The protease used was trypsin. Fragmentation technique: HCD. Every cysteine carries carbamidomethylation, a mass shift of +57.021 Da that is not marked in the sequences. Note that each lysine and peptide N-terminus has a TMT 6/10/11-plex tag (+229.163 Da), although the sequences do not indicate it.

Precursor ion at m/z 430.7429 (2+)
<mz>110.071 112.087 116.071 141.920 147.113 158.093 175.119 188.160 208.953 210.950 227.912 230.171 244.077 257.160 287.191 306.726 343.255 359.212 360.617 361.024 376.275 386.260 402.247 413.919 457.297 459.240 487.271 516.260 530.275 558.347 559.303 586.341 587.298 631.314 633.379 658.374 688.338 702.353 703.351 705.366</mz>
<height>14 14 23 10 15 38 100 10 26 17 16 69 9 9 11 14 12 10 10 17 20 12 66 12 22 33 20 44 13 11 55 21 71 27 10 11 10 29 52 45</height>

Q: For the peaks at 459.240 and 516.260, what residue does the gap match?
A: Measured gap 57.020 versus residue mass 57.021: a match to glycine (G).

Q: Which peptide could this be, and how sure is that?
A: {"GGDGAVR": "highly likely, 95%"}

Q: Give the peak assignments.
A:
175.119 → y_1
587.298 → b_5
230.171 → tag ion
402.247 → y_4
559.303 → a_5
516.260 → b_4
158.093 → y_1-NH3
459.240 → b_3
112.087 → immonium R-NH3
287.191 → b_1
257.160 → y_2-NH3

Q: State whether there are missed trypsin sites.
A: It has none.

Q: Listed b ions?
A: b1, b3, b4 and b5.

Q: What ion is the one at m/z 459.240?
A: m/z 459.240 is b_3: the first 3 residues (GGD), charge 1+.

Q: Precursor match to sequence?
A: Theory gives m/z 430.7430; the error is then -0.3 ppm.